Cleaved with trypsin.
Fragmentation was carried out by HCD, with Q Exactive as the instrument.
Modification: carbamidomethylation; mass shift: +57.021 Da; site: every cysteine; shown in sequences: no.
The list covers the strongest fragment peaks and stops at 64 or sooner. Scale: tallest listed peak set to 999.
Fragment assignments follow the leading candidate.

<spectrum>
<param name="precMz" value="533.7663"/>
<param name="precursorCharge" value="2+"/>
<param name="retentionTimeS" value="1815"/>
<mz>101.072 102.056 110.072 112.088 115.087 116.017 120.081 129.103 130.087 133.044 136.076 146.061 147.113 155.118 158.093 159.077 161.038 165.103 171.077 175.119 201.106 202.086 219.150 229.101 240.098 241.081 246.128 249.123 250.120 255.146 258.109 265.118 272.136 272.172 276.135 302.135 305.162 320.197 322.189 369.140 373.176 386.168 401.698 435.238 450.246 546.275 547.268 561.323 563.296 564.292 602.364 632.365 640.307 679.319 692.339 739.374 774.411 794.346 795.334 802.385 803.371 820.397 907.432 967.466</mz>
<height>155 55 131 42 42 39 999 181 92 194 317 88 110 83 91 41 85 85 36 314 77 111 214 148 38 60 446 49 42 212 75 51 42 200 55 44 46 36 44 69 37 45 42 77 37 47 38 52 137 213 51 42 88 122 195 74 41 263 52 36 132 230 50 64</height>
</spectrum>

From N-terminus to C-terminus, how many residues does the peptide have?
The peptide is 8 residues long.

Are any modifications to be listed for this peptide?
No reportable modification.

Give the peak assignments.
m/z 175.12: y(1) +R
m/z 272.17: y(2) +P
m/z 435.24: y(3) +Y
m/z 563.30: y(4) +Q
m/z 692.34: y(5) +E
m/z 820.40: y(6) +Q
m/z 967.47: y(7) +F
m/z 158.09: y(1)-NH3
m/z 255.15: y(2)-NH3
m/z 802.39: y(6)-H2O
m/z 803.37: y(6)-NH3
m/z 401.70: y(6)-H2O(2+)
m/z 219.15: a(2)
m/z 240.10: internal-QE-H2O
m/z 258.11: internal-QE
m/z 276.14: internal-FQ
m/z 386.17: internal-QEQ
m/z 101.07: immonium Q
m/z 102.06: immonium E
m/z 112.09: immonium R-NH3
m/z 120.08: immonium F
m/z 136.08: immonium Y

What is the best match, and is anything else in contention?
{"VFQEQYPR": "highly likely"}

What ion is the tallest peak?
The peak at m/z 120.081 comes from immonium F, that is, the immonium ion of phenylalanine.